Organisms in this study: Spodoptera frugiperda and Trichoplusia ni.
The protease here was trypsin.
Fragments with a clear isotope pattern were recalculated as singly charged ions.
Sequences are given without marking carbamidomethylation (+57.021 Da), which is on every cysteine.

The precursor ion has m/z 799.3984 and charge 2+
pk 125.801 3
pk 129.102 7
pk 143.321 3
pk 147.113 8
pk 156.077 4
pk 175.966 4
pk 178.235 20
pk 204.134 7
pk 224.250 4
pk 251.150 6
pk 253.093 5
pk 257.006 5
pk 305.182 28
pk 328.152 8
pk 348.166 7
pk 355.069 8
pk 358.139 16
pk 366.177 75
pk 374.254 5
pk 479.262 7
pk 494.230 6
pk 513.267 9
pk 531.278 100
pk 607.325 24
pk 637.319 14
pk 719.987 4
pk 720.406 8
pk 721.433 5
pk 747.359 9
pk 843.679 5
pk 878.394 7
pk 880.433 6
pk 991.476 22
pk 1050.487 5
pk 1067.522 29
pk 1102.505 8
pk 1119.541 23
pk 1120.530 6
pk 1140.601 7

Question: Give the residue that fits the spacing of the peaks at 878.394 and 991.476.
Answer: Delta = 113.082; match: leucine or isoleucine (L/I) (residue mass 113.084).

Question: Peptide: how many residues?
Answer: 14 residues long.

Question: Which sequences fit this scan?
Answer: IDHIQLMTDPETGK - 99%

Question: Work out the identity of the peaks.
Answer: 129.102 -> y1-H2O | 147.113 -> y1 | 204.134 -> y2 | 251.150 -> int. HI | 253.093 -> int. DH | 305.182 -> y3 | 328.152 -> int. PET | 348.166 -> b3-H2O | 366.177 -> b3 | 479.262 -> b4 | 513.267 -> y5-H2O | 531.278 -> y5 | 607.325 -> b5 | 720.406 -> b6 | 747.359 -> y7 | 878.394 -> y8 | 991.476 -> y9 | 1050.487 -> b9-NH3 | 1067.522 -> b9 | 1102.505 -> y10-NH3 | 1119.541 -> y10

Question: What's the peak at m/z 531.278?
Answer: Ion: y5. m/z: 531.278. Corresponds to the last 5 residues (PETGK), charge 1+.

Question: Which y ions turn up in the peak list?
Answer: y1, y2, y3, y5, y7, y8, y9 and y10.

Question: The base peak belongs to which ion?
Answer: The ion observed at m/z 531.278 is y5. It represents the last 5 residues (PETGK), charge 1+.

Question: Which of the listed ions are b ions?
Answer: b3, b4, b5, b6 and b9.